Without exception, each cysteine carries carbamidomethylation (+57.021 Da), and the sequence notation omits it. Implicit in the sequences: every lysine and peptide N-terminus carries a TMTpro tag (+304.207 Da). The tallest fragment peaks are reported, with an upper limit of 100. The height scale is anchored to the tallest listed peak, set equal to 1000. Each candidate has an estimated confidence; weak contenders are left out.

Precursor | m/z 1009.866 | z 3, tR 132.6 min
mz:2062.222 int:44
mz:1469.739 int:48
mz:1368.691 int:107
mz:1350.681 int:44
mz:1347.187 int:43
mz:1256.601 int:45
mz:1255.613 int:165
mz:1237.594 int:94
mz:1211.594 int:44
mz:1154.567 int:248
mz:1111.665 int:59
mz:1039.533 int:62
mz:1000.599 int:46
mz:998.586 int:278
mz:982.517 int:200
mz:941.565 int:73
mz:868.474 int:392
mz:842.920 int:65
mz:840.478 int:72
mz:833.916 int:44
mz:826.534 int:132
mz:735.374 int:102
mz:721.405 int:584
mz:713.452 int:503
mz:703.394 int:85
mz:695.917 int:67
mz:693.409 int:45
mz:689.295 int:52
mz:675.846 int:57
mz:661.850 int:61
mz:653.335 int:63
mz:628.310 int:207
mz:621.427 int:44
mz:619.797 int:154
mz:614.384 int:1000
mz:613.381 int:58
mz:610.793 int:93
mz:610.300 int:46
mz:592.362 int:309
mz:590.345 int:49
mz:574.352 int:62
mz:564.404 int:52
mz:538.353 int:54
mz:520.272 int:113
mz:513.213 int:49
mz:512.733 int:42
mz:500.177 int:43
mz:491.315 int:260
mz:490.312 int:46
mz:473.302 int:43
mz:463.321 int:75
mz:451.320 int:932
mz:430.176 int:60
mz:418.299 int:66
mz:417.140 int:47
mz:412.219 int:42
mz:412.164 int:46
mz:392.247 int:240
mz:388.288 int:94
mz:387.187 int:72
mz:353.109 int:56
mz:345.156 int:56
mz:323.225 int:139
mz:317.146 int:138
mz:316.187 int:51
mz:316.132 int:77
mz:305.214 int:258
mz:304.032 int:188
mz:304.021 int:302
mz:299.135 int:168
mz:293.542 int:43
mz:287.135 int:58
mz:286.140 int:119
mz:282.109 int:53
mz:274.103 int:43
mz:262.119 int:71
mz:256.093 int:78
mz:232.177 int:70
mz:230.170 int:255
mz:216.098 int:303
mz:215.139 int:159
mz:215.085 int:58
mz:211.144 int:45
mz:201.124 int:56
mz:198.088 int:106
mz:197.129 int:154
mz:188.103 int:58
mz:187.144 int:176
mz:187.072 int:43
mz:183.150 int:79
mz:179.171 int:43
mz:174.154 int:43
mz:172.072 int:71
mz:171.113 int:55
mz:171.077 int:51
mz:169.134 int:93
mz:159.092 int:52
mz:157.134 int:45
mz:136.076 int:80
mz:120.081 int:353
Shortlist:
* SVTEFNGDTITNTMTLGDIVYK	99%
Modified residues: only the fixed ones | Formula: C121[13C]14H217N27[15N]4O44S | Theoretical neutral mass: 3026.5767 Da | Cleavages seen: 18 of 21 | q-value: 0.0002 | Species: Rattus norvegicus | Measured neutral mass: 3026.576 Da
Peaks accounted for: y1 451.320 | y2 614.384 | y3 713.452 | y4 826.534 | y5 941.565 | y6 998.586 | y7 1111.665 | b1 392.247 | b2 491.315 | b3 592.362 | b4 721.405 | b5 868.474 | b6 982.517 | b7 1039.533 | b8 1154.567 | b9 1255.613 | b10 1368.691 | b11 1469.739 | b2-H2O 473.302 | b3-H2O 574.352 | b4-H2O 703.394 | b9-H2O 1237.594 | b10-H2O 1350.681 | a2 463.321 | a4 693.409 | a5 840.478 | int(LG) 171.113 | int(NG) 172.072 | int(TI-CO) 187.144 | int(TN-CO) 188.103 | int(TI-H2O) 197.129 | int(TN-H2O) 198.088 | int(VT) 201.124 | int(TI) 215.139 | int(TN) 216.098 | int(GDT-H2O) 256.093 | int(FN) 262.119 | int(GDT) 274.103 | int(LGD) 286.140 | int(TNT-H2O) 299.135 | int(TIT) 316.187 | int(TNT) 317.146 | int(GDTI) 387.187 | imm F 120.081 | imm Y 136.076 | whole tag 305.214

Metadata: Sample from Rattus norvegicus. Sample details: strain: Wistar (RjHan:WI), male; material: liver; fraction: 1. The proteins underwent trypsin digestion. Measured on Q Exactive HF (HCD).